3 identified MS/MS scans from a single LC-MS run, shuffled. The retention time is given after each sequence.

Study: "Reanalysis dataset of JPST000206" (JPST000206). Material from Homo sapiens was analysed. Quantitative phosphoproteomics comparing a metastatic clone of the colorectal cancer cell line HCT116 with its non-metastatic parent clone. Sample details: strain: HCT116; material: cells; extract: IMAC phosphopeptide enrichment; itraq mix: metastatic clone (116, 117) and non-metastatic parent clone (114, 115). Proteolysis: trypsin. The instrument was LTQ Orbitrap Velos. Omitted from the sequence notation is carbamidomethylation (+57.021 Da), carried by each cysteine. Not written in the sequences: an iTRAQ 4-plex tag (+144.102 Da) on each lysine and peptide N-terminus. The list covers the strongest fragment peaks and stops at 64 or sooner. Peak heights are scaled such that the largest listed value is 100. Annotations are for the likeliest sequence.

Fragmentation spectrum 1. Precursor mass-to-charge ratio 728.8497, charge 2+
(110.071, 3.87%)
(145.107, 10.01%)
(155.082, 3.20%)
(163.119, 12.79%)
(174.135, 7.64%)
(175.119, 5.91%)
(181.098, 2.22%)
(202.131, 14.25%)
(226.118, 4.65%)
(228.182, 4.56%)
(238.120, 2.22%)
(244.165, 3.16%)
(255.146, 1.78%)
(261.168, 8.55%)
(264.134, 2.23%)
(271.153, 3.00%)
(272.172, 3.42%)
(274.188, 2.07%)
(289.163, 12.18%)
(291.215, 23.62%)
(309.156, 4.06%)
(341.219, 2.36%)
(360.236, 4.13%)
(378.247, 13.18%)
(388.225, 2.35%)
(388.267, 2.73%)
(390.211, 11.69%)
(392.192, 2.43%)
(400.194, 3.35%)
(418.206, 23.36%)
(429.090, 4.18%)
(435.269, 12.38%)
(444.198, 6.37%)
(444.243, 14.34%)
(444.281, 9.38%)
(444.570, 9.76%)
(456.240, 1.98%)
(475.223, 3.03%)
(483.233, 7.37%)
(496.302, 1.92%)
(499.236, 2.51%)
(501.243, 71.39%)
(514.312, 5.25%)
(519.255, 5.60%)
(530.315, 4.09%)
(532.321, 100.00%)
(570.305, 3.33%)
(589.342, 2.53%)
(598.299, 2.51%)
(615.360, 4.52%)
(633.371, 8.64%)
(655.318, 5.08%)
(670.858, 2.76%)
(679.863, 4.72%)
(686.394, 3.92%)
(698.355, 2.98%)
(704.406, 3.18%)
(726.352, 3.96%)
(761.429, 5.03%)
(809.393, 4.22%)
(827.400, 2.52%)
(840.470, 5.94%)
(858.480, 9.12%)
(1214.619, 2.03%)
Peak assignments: 155.082 int. PG; 174.135 a1; 202.131 b1; 226.118 int. PGA; 261.168 a2; 271.153 b2-H2O; 274.188 y1-NH3; 289.163 b2; 291.215 y1; 360.236 y2-H2O; 378.247 y2; 390.211 a3; 400.194 b3-H2O; 418.206 b3; 435.269 y3; 501.243 b4-H3PO4; 514.312 y4-H2O; 532.321 y4; 598.299 b5-H3PO4; 615.360 y5-H2O; 633.371 y5; 655.318 b6-H3PO4; 679.863 precursor-H3PO4^2+; 686.394 y6-H2O; 704.406 y6; 726.352 b7-H3PO4; 761.429 y7; 827.400 b8-H3PO4; 840.470 y8-H2O; 858.480 y8
Candidate peptides:
1. GSET(ph)PGATPGSK, probability 99%
tR = 9.5 min

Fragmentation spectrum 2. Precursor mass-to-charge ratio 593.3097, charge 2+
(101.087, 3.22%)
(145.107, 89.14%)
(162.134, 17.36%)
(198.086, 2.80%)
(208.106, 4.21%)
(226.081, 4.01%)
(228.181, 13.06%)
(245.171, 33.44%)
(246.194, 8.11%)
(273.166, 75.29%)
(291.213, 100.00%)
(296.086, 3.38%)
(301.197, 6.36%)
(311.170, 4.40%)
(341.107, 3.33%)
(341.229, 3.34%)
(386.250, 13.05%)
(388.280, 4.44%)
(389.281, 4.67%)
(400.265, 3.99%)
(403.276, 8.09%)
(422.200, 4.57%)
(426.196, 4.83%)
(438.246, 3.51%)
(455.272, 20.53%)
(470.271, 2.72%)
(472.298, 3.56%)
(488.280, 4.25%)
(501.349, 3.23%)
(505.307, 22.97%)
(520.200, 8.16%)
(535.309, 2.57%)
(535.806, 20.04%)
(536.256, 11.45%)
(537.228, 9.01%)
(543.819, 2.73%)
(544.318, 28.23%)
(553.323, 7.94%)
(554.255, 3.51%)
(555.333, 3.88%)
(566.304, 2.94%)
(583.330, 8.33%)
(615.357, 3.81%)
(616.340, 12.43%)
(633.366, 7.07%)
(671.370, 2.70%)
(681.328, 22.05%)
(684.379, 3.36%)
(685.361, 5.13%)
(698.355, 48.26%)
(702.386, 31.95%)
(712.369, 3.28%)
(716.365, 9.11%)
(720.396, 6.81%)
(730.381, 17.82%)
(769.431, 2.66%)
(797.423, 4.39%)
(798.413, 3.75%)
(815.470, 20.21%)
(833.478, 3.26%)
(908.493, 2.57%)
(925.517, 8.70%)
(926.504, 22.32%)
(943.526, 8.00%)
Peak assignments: 145.107 whole tag; 245.171 a1; 273.166 b1; 291.213 y1; 386.250 b2; 455.272 b3-H3PO4; 488.280 y3-NH3; 505.307 y3; 544.318 precursor-H3PO4^2+; 583.330 b4-H3PO4; 615.357 y4-H2O; 616.340 y4-NH3; 633.366 y4; 698.355 b5-H3PO4; 702.386 y5-H3PO4; 797.423 b6-H3PO4; 815.470 y6-H3PO4
Candidate peptides:
1. QIS(ph)QDVK, probability 99%
tR = 22.4 min

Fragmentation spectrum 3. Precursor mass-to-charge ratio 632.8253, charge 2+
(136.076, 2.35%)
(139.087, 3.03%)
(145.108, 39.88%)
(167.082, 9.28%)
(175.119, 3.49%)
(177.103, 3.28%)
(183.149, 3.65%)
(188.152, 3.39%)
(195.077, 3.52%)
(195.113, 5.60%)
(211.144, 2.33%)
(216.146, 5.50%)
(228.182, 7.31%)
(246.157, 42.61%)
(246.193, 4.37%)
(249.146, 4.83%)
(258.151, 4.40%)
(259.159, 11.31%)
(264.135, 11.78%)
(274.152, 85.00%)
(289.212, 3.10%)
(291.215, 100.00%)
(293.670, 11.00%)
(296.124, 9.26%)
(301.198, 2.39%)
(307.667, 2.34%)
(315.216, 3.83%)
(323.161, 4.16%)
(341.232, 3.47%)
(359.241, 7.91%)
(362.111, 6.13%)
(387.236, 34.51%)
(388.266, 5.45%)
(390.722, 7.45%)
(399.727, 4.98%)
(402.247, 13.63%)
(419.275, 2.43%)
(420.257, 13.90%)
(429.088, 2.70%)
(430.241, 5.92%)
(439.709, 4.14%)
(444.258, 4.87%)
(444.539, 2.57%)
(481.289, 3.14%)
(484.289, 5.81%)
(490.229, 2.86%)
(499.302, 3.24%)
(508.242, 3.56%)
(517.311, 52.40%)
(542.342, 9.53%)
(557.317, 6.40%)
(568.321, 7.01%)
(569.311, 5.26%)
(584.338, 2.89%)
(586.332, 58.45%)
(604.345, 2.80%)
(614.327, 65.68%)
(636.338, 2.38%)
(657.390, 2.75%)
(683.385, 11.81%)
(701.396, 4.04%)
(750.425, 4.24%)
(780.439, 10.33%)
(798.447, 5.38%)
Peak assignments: 145.108 whole tag; 183.149 int. LP-CO; 195.113 int. PP; 211.144 int. LP; 246.157 a1; 274.152 b1; 291.215 y1; 293.670 y4-H3PO4^2+; 359.241 a2; 362.111 int. PPS(ph); 387.236 b2; 390.722 y6-H3PO4^2+; 402.247 y2-H2O; 420.257 y2; 439.709 y6^2+; 484.289 b3; 499.302 y3-H2O; 517.311 y3; 586.332 y4-H3PO4; 683.385 y5-H3PO4; 780.439 y6-H3PO4
Candidate peptides:
1. ELPPS(ph)PEK, probability 99%
tR = 36.0 min